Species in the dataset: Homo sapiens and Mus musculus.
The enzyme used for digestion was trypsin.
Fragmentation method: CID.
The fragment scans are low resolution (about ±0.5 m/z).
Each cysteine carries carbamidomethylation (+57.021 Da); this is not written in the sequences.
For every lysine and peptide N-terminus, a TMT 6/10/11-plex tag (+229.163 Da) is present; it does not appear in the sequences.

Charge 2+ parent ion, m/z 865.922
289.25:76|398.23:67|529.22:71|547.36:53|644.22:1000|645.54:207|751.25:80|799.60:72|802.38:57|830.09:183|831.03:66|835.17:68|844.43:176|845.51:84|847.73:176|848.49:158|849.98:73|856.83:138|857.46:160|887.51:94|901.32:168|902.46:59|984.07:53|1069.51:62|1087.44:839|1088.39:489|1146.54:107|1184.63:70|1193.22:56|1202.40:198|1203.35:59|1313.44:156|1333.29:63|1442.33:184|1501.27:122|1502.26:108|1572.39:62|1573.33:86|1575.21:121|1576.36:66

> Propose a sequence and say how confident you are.
PAMDWGPSLEENR
Estimated probability: 99%
Close rivals: none in contention

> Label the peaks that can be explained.
289.25 [y2 +NR], 547.36 [y4 +EE], 844.43 [y7 +PSL], 901.32 [y8 +G], 1087.44 [y9 +W], 1202.40 [y10 +D], 1333.29 [y11 +M], 398.23 [b2 +PA], 644.22 [b4 +MD], 830.09 [b5 +W], 887.51 [b6 +G], 1184.63 [b9 +PSL], 1313.44 [b10 +E], 1442.33 [b11 +E], 1069.51 [y9-H2O], 802.38 [a5], 856.83 [prec-H2O^2], 831.03 [b5 13C], 845.51 [y7 13C], 902.46 [y8 13C], 1088.39 [y9 13C], 1203.35 [y10 13C]

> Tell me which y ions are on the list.
y2, y4, y7, y8, y9, y10 and y11.

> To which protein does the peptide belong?
Sodium-dependent proline transporter (SLC6A7, Q99884, Homo sapiens), residues 575 to 587 (shared; other genes: 1).

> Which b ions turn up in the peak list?
b2, b4, b5, b6, b9, b10 and b11.

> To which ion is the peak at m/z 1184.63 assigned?
At m/z 1184.63: b9, corresponding to the first 9 residues (PAMDWGPSL), charge 1+.